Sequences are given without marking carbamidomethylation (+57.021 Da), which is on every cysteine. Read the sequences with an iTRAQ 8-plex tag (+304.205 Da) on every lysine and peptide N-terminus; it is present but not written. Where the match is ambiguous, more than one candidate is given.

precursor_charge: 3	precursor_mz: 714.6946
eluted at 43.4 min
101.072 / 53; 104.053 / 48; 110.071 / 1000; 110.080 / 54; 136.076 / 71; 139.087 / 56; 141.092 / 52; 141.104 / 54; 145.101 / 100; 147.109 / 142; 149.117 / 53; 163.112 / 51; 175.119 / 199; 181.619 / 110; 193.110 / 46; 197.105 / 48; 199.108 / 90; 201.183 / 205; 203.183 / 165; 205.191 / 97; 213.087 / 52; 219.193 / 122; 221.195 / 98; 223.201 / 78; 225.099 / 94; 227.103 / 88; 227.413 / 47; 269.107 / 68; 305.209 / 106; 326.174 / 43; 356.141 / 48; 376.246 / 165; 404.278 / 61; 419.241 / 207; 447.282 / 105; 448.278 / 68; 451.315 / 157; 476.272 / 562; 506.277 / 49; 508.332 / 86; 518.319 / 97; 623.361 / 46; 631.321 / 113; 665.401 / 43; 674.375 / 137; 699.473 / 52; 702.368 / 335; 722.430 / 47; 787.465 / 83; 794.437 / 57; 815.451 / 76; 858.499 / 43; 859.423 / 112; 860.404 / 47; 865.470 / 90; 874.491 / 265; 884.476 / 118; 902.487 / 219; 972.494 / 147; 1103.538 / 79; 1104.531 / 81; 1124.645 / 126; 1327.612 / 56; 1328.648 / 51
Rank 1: unassigned
Observed mass: 2141.062 Da

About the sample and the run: Organism: Capra hircus. Enzymatic digestion was performed using trypsin. These spectra were measured on Q Exactive HF.